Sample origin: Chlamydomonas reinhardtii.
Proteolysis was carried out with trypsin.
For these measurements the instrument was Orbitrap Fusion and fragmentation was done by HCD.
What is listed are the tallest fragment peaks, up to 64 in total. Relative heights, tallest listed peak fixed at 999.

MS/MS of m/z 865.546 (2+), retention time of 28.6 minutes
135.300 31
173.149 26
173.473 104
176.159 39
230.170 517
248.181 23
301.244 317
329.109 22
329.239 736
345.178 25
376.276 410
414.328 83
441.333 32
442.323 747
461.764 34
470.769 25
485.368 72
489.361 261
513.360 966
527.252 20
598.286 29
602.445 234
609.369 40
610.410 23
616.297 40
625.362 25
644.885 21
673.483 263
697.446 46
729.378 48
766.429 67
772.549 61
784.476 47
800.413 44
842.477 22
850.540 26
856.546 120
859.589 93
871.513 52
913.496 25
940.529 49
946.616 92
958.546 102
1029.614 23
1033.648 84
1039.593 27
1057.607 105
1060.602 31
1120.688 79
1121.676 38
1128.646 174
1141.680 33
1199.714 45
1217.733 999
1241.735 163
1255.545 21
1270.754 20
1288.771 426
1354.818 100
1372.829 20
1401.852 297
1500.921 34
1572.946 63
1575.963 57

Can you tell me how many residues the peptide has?
13 residues long.

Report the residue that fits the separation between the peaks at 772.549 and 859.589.
With a residue mass of 87.032, serine (S) matches the gap of 87.040.

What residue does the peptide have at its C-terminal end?
Lysine, symbol K.

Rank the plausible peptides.
[+229.1629]-VIAPSSSSVALLK[+229.1629]
Reliability: very high
Not ruled out: none

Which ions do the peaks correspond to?
y1 at 376.276, y2 at 489.361, y3 at 602.445, y4 at 673.483, y5 at 772.549, y6 at 859.589, y7 at 946.616, y8 at 1033.648, y9 at 1120.688, y10 at 1217.733, y10^2+ at 609.369, y11 at 1288.771, y11^2+ at 644.885, y12 at 1401.852, b1 at 329.239, b2 at 442.323, b3 at 513.360, b4 at 610.410, b5 at 697.446, b6 at 784.476, b7 at 871.513, b8 at 958.546, b9 at 1057.607, b10 at 1128.646, b11 at 1241.735, b12 at 1354.818, y10-H2O at 1199.714, y11-H2O at 1270.754, b8-H2O at 940.529, b9-H2O at 1039.593, a1 at 301.244, a2 at 414.328, a3 at 485.368, a9 at 1029.614, parent-H2O^2+ at 856.546, int. SSVA at 345.178, cleaved tag at 230.170

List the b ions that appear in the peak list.
b1, b2, b3, b4, b5, b6, b7, b8, b9, b10, b11 and b12.

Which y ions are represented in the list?
y1, y2, y3, y4, y5, y6, y7, y8, y9, y10, y11 and y12.